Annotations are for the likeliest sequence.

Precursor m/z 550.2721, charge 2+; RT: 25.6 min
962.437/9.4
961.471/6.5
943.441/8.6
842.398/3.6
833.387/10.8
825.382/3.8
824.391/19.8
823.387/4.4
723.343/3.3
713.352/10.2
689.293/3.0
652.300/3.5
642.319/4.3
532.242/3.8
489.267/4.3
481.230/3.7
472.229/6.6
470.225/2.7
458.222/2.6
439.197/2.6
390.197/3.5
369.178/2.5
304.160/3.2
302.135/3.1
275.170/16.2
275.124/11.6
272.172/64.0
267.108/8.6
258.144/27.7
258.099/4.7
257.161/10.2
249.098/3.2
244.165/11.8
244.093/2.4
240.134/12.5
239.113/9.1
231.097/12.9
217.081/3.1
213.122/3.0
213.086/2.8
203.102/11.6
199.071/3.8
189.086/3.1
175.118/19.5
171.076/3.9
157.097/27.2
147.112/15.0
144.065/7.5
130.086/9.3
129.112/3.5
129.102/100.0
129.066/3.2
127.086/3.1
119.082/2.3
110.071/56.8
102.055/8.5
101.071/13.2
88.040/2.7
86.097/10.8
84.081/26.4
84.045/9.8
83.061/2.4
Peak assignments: y1 at 147.112, y2 at 275.170, y3 at 390.197, y4 at 489.267, y5 at 642.319, y6 at 713.352, y7 at 842.398, y8 at 943.441, y8²⁺ at 472.229, b2 at 157.097, b3 at 258.144, b5 at 458.222, y1-NH3 at 130.086, y2-H2O at 257.161, y7-H2O at 824.391, b3-H2O at 240.134, b4-H2O at 369.178, a2 at 129.102, int(TE-CO) at 203.102, int(TE-H2O) at 213.086, int(TE) at 231.097, int(DQ) at 244.093, int(TEA) at 302.135, E-H2O immonium at 84.045, K-NH3 immonium at 84.081, D immonium at 88.040, Q immonium at 101.071, E immonium at 102.055, H immonium at 110.071
Assignment: GVTEAH[+15.9949]VDQK [highly likely]
Mods: oxidation on H6
Molecular formula: C45H74N14O18
Monoisotopic mass: 1098.5306 Da
Cleavages seen: 8 of 9
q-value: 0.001
Source protein: Glutamine amidotransferase-like class 1 domain-containing protein 3, mitochondrial (Gatd3, Q9D172)
Position in protein: 222-231
Species: Mus musculus
Observed mass: 1098.530 Da
Stretches of unproven order: G1-V2

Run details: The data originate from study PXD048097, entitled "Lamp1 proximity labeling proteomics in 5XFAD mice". Organism(s): Mus musculus. Conditions of this sample: treatment: proximity labeling with Lamp1 bait. Protease for the digest: trypsin. MS2 spectra: HCD, acquired on Q Exactive.